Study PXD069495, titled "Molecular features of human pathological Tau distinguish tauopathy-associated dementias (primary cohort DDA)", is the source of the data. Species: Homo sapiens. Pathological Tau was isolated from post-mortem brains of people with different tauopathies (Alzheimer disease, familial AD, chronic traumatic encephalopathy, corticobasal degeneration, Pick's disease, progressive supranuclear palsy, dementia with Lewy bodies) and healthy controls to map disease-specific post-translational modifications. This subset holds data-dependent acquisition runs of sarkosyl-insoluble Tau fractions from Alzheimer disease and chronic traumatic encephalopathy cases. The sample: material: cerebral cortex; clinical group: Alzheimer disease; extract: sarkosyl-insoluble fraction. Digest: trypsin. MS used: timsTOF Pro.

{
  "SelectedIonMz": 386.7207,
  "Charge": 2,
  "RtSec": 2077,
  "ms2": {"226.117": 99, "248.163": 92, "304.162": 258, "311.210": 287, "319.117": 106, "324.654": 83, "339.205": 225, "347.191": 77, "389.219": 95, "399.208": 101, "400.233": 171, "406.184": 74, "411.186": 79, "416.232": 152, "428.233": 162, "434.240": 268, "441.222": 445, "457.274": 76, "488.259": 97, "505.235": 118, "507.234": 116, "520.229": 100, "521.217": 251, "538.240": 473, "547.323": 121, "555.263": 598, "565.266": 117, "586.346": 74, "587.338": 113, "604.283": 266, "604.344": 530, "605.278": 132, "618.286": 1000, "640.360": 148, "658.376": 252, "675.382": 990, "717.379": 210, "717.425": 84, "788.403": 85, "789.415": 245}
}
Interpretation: PAGLWTK (prob. 0.99)
Formula: C37H57N9O9 | Theoretical neutral mass: 771.4279 Da | Mass error: -1.4 ppm | Share of listed intensity explained: 31% | Backbone bonds with an ion: 5 of 6 | Order not shown by the fragments: T6-K7
Interpreted peaks: 248.16 is y2 | 434.24 is y3 | 547.32 is y4 | 604.34 is y5 | 675.38 is y6 | 226.12 is b3 | 339.21 is b4 | 416.23 is y3-H2O | 311.21 is a4